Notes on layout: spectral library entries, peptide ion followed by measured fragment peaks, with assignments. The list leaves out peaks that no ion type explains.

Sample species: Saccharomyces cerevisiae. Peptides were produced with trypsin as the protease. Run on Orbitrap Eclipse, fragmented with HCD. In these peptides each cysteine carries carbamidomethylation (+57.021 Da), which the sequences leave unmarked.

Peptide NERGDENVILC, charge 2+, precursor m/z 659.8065
179.047 75 y1
292.131 74 y2
408.166 13 b7^2
449.184 8 b8-NH3^2
457.700 12 b8^2
572.235 8 b5
701.285 7 b6
815.326 35 b7
886.401 29 a8
914.394 89 b8
999.482 35 a9
1027.477 100 b9
1112.565 14 a10
1140.564 41 b10
How sure: 99%

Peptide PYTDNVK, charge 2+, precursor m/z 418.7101
233.127 72 a2
246.180 9 y2
261.122 13 b2
331.124 28 int TDN
360.223 22 y3
475.249 16 y4
494.186 12 int YTDN
574.213 9 b5-NH3
576.296 89 y5
591.236 10 b5
721.348 17 y6-H2O
739.359 100 y6
How sure: 98%

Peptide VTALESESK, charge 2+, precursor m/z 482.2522
173.128 100 a2
183.112 14 b2-H2O
185.128 5 int AL
201.123 33 b2
234.144 19 y2
254.149 11 b3-H2O
345.176 3 y3-H2O
363.189 3 y3
450.218 14 y4
473.744 10 precursor-NH3^2
561.250 5 y5-H2O
579.260 21 y5
692.342 28 y6
763.381 66 y7
846.421 3 y8-H2O
864.426 34 y8
How sure: 99%